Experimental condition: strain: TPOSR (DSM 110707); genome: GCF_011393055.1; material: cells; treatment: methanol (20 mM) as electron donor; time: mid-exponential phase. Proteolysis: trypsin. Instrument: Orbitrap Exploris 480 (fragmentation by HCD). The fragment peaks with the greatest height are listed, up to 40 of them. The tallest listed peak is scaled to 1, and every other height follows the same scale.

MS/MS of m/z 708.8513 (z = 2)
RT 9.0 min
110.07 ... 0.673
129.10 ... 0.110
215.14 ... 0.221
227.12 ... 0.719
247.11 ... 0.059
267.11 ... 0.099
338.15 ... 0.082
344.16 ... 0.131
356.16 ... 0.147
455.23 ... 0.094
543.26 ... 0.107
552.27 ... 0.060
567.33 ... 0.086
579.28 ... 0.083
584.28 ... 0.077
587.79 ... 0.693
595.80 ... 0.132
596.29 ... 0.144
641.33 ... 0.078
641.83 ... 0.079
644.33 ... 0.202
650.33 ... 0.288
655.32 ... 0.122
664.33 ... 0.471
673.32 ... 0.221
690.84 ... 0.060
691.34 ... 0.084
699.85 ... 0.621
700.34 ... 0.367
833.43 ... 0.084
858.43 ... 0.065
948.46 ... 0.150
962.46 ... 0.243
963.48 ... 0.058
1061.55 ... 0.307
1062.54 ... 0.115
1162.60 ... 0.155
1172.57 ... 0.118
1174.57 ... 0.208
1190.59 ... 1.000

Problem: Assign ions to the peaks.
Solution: b10 1190.59; y2 227.12; y10²⁺ 587.79; imm(H) 110.07; p-H2O²⁺ 699.85; b11²⁺ 664.33; p-NH3²⁺ 700.34; b9 1061.55; a2 215.14; y10 1174.57; y11²⁺ 644.33; a10 1162.60; y3 356.16; b10²⁺+i 596.29; b10²⁺ 595.80; b11-H2O²⁺ 655.32; b10-H2O 1172.57; internal-HE 267.11; y4 455.23; b5 567.33; b7 833.43; y10-NH3²⁺ 579.28; y3-H2O 338.15; y5 584.28

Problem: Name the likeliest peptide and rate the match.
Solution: ELPARHEEVEHA
Confidence: high
Not ruled out: n/a

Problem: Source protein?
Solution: Glutamate synthase (NADPH/NADH) small chain (SAMN02745219_02206, A0A1M6I5E3, Desulfofundulus thermosubterraneus), residues 321 to 332.

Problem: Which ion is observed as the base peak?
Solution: m/z 1190.59 represents b10, namely the first 10 residues (ELPARHEEVE), charge 1+.

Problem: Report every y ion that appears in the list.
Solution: y2, y3, y4, y5, y10 and y11.

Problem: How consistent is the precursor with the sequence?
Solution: The calculated m/z equals 708.8469; accordingly, the error equals +6.1 ppm.